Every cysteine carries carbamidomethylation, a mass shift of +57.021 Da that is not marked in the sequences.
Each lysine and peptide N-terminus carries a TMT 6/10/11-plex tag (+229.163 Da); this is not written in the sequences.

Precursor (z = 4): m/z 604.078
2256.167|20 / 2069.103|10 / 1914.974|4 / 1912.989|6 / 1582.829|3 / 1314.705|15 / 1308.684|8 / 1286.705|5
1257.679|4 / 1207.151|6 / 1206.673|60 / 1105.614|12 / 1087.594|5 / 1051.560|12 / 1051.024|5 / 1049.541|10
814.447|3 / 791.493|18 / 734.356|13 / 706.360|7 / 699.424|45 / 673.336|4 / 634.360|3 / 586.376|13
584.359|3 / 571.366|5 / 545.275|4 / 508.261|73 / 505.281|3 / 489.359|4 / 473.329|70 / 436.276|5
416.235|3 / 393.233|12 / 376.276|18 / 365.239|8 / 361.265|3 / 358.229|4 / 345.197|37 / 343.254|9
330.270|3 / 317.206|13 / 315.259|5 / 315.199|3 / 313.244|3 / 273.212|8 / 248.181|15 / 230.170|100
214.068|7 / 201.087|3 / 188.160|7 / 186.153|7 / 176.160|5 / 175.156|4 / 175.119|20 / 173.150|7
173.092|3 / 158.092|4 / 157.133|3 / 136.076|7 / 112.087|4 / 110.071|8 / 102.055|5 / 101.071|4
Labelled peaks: y1 +R (175.119), y5 (791.493), y8 +QAD (1105.614), y14 (2069.103), b1 +N[Deamidated] (345.197), b2 +A (416.235), b3 +E (545.275), b4 +Q (673.336), b7 +YKD (1308.684), y1-17 (158.092), a1 (317.206), p^2 (1207.151), imm Q (101.071), imm E (102.055), imm R-17 (112.087), imm Y (136.076), tag ion (230.170)
Potential peptides: {"N[Deamidated]AEQYKDQADKASTR": "firm"}
PTMs: deamidation on N1
Theoretical neutral mass: 2412.2854 Da
Share of listed intensity explained: 32%
Bonds covered: 7 of 14
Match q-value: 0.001
From protein: Myosin-9 (MYH9, P35579)
Stretches of unproven order: Y5-D7, Q8-D10, K11-T14

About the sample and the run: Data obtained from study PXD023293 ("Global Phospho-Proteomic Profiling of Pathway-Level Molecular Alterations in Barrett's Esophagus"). Species: Homo sapiens. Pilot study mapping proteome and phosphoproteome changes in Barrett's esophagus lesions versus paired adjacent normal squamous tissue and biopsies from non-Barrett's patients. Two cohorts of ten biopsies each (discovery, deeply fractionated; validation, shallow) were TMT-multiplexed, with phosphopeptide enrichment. The sample: material: esophageal biopsy; multiplexed: Barrett's esophagus, paired adjacent normal and non-Barrett's control biopsies. Digested with trypsin. These spectra were measured on Q Exactive HF-X. Charge deconvolution was applied to those fragments whose charge was readable.